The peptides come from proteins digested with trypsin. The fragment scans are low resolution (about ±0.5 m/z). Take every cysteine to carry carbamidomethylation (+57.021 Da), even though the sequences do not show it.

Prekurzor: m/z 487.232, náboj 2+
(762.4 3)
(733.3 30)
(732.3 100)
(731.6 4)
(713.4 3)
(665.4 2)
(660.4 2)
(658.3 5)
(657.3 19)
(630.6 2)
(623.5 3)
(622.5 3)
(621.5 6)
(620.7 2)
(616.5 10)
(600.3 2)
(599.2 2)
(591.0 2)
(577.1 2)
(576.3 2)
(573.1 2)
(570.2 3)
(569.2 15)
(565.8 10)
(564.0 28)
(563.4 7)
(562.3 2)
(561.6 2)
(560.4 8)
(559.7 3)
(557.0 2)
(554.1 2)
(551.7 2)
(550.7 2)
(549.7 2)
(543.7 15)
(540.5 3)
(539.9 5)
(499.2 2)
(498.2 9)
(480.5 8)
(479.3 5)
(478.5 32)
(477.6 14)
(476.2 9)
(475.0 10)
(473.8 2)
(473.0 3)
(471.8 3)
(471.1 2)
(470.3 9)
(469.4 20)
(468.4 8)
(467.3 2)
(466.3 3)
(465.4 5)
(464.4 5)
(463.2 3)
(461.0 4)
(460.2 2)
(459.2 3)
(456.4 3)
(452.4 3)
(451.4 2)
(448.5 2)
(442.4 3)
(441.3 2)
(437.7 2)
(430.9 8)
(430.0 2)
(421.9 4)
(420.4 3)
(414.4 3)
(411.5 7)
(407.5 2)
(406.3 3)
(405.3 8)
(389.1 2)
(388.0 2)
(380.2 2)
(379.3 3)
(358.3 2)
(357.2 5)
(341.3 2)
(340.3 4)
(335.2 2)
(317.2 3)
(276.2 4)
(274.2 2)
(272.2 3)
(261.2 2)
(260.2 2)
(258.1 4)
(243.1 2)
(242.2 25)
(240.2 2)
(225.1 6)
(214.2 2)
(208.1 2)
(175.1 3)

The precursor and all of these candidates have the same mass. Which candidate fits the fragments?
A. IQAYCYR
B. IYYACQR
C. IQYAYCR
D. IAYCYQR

C, sequence IQYAYCR.

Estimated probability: 99%
Fragment annotation:
y1: 175.1
y2: 335.2
y3: 498.2
y4: 569.2
y5: 732.3
b2: 242.2
b3: 405.3
b2-NH3: 225.1
b4-NH3: 459.2
a2: 214.2
prec-H2O++: 478.5
b3 isotope: 406.3
y3 isotope: 499.2
y4 isotope: 570.2
y5 isotope: 733.3